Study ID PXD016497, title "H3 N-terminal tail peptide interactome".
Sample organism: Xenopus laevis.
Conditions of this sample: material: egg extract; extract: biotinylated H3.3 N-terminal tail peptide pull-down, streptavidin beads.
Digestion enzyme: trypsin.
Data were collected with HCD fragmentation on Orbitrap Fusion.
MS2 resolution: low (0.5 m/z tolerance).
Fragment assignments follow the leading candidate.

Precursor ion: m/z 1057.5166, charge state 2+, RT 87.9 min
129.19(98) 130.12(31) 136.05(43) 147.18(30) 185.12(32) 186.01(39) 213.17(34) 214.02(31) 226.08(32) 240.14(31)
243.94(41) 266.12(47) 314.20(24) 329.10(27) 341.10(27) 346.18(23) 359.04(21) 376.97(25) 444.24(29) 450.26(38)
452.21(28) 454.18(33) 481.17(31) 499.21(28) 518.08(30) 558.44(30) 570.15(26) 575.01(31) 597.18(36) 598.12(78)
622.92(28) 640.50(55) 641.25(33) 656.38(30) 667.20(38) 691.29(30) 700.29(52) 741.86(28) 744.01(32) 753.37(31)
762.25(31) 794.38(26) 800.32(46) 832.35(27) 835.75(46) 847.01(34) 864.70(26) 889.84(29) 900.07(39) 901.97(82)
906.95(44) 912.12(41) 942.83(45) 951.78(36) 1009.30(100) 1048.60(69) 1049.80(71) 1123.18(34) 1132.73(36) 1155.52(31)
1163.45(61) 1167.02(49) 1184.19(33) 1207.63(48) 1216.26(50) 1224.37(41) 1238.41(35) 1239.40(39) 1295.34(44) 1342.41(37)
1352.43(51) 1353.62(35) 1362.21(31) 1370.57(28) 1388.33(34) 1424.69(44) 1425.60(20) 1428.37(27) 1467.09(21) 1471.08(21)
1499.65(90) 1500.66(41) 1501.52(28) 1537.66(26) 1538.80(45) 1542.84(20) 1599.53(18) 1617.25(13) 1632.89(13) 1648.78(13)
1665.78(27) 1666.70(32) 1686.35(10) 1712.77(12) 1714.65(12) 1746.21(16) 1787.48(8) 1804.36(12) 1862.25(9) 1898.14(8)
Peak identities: 147.18 = y1, 700.29 = y6, 912.12 = y8, 1009.30 = y9, 1224.37 = y11, 1295.34 = y12, 1352.43 = y13, 1499.65 = y14, 1712.77 = y16, 942.83 = y18++, 762.25 = b7, 499.21 = b5-NH3, 597.18 = b6-H2O, 598.12 = b6-NH3, 1048.60 = parent-H2O++, 1353.62 = y13 iso1, 1500.66 = y14 iso1
Sequence: QTATNVFGANTPIVSCTFDK [99%]
Calculated monoisotopic mass: 2113.0150 Da | Precursor mass error: +1.7 ppm | Explained intensity: 23%